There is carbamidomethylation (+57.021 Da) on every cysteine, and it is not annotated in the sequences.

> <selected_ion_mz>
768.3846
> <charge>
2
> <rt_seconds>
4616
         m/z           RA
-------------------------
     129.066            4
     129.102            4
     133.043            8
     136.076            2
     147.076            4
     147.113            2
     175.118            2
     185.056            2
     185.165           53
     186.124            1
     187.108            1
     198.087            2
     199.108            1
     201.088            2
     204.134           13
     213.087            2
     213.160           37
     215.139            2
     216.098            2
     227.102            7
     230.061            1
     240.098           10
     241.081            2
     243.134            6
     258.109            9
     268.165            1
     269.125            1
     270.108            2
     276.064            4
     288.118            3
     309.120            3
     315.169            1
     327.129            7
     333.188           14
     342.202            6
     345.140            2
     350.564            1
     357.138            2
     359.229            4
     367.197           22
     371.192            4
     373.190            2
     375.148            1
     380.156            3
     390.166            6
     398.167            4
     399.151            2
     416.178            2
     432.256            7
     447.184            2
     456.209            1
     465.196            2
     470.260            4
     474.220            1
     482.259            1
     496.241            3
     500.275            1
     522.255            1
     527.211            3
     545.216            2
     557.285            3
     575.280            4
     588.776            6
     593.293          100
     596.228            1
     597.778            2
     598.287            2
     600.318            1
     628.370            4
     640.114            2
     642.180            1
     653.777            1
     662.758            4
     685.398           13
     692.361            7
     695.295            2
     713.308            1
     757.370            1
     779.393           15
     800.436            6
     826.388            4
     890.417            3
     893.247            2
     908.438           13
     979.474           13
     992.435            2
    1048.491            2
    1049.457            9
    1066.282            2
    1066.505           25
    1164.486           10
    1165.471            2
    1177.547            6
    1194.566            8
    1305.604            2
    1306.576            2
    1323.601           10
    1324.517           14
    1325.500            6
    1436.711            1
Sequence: none found

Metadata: The peptides result from digestion with trypsin. Peptides were fragmented with HCD and the spectra were recorded on Q Exactive.